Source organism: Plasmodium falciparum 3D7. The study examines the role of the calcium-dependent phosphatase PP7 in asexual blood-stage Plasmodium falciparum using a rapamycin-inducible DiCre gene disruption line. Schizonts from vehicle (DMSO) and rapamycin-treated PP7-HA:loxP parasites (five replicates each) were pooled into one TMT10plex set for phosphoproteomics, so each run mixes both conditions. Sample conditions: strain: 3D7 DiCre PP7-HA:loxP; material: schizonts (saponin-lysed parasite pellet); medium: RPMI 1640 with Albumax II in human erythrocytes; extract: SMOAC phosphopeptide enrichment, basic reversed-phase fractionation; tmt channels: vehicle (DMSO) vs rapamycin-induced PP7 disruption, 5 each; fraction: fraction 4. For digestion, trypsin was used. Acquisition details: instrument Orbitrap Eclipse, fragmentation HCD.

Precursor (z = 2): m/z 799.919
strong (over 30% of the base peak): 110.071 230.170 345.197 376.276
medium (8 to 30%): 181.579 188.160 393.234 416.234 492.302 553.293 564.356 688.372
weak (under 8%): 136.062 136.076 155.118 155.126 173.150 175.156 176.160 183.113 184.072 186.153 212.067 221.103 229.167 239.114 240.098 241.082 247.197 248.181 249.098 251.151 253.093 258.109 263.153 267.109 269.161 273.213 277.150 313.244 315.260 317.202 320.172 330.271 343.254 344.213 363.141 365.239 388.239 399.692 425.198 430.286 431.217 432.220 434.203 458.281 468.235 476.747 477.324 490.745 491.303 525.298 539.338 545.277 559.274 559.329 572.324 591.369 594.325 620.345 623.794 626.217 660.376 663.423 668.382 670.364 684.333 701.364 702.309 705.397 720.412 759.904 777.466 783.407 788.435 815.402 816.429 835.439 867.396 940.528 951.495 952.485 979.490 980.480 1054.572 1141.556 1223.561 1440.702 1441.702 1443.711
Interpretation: (+229.16)-DLTEQYEDK(+229.16)
Match confidence: very high, 99%
PTMs: a TMT 6/10/11-plex tag on the N-terminus and a TMT 6/10/11-plex tag on K9
Elemental formula: C64[13C]8H113N13[15N]2O25
Monoisotopic mass: 1597.8241 Da
Intensity explained: 41%
Bond coverage: 8 of 8
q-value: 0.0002
Protein: Apical sushi protein (PF3D7_0405900, Q8I1W9)
Position in protein: 513-521
Taxon: Plasmodium falciparum
Residues the ladder does not order: none
Annotated peaks:
| m/z | ion |
|---|---|
| 230.170 | tag ion |
| 376.276 | y1 |
| 345.197 | b1 |
| 688.372 | b4 |
| 458.281 | b2 |
| 816.429 | b5 |
| 136.076 | Imm-Y |
| 559.329 | b3 |
| 430.286 | a2 |
| 660.376 | a4 |
| 491.303 | y2 |
| 1223.561 | b8 |
| 620.345 | y3 |
| 317.202 | a1 |
| 788.435 | a5 |
| 783.407 | y4 |
| 1141.556 | y7 |
| 951.495 | a6 |
| 979.490 | b6 |
| 670.364 | b4-H2O |